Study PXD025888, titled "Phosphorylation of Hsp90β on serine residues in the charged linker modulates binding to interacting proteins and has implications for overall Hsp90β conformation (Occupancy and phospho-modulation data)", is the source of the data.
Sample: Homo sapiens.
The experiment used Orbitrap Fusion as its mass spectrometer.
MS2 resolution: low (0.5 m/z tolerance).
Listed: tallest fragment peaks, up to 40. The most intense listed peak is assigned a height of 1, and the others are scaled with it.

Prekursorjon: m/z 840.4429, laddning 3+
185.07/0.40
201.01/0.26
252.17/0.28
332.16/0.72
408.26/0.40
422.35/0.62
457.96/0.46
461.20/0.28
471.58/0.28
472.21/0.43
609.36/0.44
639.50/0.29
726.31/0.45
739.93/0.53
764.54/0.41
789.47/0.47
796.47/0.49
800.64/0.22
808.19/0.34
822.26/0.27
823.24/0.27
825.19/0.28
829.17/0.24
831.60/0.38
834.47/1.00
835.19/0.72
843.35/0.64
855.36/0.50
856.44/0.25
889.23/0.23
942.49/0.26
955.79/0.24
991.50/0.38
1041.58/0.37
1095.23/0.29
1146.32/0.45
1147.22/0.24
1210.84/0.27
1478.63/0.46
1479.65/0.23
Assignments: 185.07: y(1), 332.16: y(2), 461.20: y(3), 726.31: y(5), 855.36: y(6), 991.50: y(7), 639.50: y(10)++, 1478.63: y(13), 739.93: y(13)++, 789.47: y(14)++, 955.79: y(17)++, 1146.32: y(20)++, 1210.84: y(21)++, 609.36: b(5), 843.35: b(7), 422.35: b(7)++, 942.49: b(8), 471.58: b(8)++, 1041.58: b(9), 201.01: a(2), 764.54: y(20)+++ or b(15)++, 834.47: p-H2O+++, 856.44: y(6) isotope, 1479.65: y(13) isotope
Proposed peptides:
- VETLR[+10.0083]PHVVGSGGNDK[+8.0142]EK[+8.0142]EEFR[+10.0083] 99%
Mods: a heavy SILAC label on R5, a heavy SILAC label on K16, a heavy SILAC label on K18 and a heavy SILAC label on R22 | Elemental formula: C82[13C]24H171N21[15N]12O36 | Calculated mass: 2518.3014 Da | Error: +2.2 ppm | Intensity explained: 65% | Cleavages seen: 13 of 21 | Source protein: Serine/threonine-protein kinase MARK2 (MARK2, Q7KZI7) | Residues: 665-686 | Species: Homo sapiens | Residues whose order the peaks leave open: T3-R5, P6-H7, G10-G12, G13-D15, K18-E19